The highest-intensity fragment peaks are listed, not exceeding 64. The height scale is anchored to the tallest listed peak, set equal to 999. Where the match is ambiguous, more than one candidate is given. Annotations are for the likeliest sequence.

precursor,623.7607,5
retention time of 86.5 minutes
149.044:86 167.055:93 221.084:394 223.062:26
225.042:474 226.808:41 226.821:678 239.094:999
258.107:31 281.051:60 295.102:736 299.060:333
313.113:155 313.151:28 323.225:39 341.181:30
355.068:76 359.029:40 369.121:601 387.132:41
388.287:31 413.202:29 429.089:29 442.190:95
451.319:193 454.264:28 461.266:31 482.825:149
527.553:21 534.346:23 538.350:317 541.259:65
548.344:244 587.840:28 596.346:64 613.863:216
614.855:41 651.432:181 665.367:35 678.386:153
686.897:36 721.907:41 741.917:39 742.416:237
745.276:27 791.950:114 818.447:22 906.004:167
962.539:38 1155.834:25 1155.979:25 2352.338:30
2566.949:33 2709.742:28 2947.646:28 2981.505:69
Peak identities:
313.151 → internal PSQ
413.202 → internal DIPS
442.190 → internal PSQE
451.319 → y1
482.825 → b3(2+)
538.350 → y2
541.259 → internal PSQEV
548.344 → b4(2+)
587.840 → y8-17(2+)
596.346 → y8(2+)
613.863 → b5(2+)
651.432 → y3
678.386 → b6(2+)
742.416 → b7(2+)
791.950 → b8(2+)
906.004 → b10(2+)
962.539 → b11(2+)
Top hit: [TMTpro]-K[TMTpro]INMMEQVLDIPSQEVISK[TMTpro] 0.99
PTMs: a TMTpro tag on the N-terminus, a TMTpro tag on K1 and a TMTpro tag on K19
Explained intensity: 29%
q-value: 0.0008

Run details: The peptides come from proteins digested with trypsin. MS/MS acquired on Orbitrap Fusion Lumos.